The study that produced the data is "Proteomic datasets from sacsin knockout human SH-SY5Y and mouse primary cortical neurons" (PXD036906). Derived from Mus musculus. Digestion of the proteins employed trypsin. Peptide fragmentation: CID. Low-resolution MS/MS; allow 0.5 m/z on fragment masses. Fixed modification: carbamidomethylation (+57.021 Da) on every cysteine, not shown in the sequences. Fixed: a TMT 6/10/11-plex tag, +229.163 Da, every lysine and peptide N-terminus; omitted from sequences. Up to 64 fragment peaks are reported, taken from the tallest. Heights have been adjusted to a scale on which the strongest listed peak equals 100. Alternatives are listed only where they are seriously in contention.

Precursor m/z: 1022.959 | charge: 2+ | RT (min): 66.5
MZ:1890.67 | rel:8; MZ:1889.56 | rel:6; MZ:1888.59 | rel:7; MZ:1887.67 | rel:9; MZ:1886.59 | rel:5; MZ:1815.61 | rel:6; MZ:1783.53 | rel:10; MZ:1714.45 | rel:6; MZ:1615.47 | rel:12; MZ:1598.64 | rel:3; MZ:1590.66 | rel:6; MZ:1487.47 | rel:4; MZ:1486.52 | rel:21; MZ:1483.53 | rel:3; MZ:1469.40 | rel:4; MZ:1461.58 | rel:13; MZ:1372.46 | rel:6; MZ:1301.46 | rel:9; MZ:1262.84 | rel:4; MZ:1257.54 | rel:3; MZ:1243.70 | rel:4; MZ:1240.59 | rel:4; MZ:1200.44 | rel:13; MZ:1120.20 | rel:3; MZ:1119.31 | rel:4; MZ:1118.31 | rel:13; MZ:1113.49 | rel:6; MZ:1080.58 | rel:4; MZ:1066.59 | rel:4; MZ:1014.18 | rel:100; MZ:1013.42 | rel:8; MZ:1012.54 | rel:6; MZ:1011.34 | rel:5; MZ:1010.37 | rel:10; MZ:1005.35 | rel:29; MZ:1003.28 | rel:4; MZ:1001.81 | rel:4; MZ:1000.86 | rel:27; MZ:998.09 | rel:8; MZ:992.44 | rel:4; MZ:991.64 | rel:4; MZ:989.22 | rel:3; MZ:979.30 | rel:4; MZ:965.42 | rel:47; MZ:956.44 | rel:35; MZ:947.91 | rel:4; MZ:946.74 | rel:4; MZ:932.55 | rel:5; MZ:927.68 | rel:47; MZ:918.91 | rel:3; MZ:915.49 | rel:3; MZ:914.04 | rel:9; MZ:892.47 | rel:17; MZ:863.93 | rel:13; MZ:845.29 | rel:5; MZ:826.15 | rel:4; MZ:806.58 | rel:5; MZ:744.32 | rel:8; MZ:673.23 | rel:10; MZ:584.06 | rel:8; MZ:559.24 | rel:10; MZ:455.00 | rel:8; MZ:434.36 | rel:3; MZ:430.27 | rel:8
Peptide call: TVENATSGETLEENGAGD with a sodium ion in place of a proton (+21.982 Da); the site is not settled
Conf.: 90%
Protein match: Proliferation-associated protein 2G4 (Pa2g4, P50580); Location: 377-394; Precursor neutral mass: 2043.903 Da
Marked peaks:
MZ:1890.67 | rel:8 | assignment:unknown; MZ:1889.56 | rel:6 | assignment:unknown; MZ:1888.59 | rel:7 | assignment:unknown; MZ:1887.67 | rel:9 | assignment:unknown; MZ:1886.59 | rel:5 | assignment:unknown; MZ:1815.61 | rel:6 | assignment:b16-NH3; MZ:1783.53 | rel:10 | assignment:unknown; MZ:1714.45 | rel:6 | assignment:y17; MZ:1615.47 | rel:12 | assignment:y16; MZ:1598.64 | rel:3 | assignment:y16-NH3; MZ:1590.66 | rel:6 | assignment:b13; MZ:1487.47 | rel:4 | assignment:y15 isotope; MZ:1486.52 | rel:21 | assignment:y15; MZ:1483.53 | rel:3 | assignment:unknown; MZ:1469.40 | rel:4 | assignment:y15-NH3; MZ:1461.58 | rel:13 | assignment:b12; MZ:1372.46 | rel:6 | assignment:y14; MZ:1301.46 | rel:9 | assignment:y13; MZ:1262.84 | rel:4 | assignment:unknown; MZ:1257.54 | rel:3 | assignment:unknown; MZ:1243.70 | rel:4 | assignment:unknown; MZ:1240.59 | rel:4 | assignment:unknown; MZ:1200.44 | rel:13 | assignment:y12; MZ:1120.20 | rel:3 | assignment:unknown; MZ:1119.31 | rel:4 | assignment:b9 isotope; MZ:1118.31 | rel:13 | assignment:b9; MZ:1113.49 | rel:6 | assignment:y11; MZ:1080.58 | rel:4 | assignment:unknown; MZ:1066.59 | rel:4 | assignment:unknown; MZ:1014.18 | rel:100 | assignment:p-H2O++; MZ:1013.42 | rel:8 | assignment:unknown; MZ:1012.54 | rel:6 | assignment:unknown; MZ:1011.34 | rel:5 | assignment:unknown; MZ:1010.37 | rel:10 | assignment:unknown; MZ:1005.35 | rel:29 | assignment:unknown; MZ:1003.28 | rel:4 | assignment:unknown; MZ:1001.81 | rel:4 | assignment:unknown; MZ:1000.86 | rel:27 | assignment:unknown; MZ:998.09 | rel:8 | assignment:unknown; MZ:992.44 | rel:4 | assignment:unknown; MZ:991.64 | rel:4 | assignment:unknown; MZ:989.22 | rel:3 | assignment:unknown; MZ:979.30 | rel:4 | assignment:unknown; MZ:965.42 | rel:47 | assignment:unknown; MZ:956.44 | rel:35 | assignment:unknown; MZ:947.91 | rel:4 | assignment:unknown; MZ:946.74 | rel:4 | assignment:unknown; MZ:932.55 | rel:5 | assignment:b7; MZ:927.68 | rel:47 | assignment:y9; MZ:918.91 | rel:3 | assignment:unknown; MZ:915.49 | rel:3 | assignment:b7-NH3; MZ:914.04 | rel:9 | assignment:unknown; MZ:892.47 | rel:17 | assignment:unknown; MZ:863.93 | rel:13 | assignment:unknown; MZ:845.29 | rel:5 | assignment:b6; MZ:826.15 | rel:4 | assignment:y8; MZ:806.58 | rel:5 | assignment:unknown; MZ:744.32 | rel:8 | assignment:b5; MZ:673.23 | rel:10 | assignment:b4; MZ:584.06 | rel:8 | assignment:y6; MZ:559.24 | rel:10 | assignment:b3; MZ:455.00 | rel:8 | assignment:y5; MZ:434.36 | rel:3 | assignment:unknown; MZ:430.27 | rel:8 | assignment:b2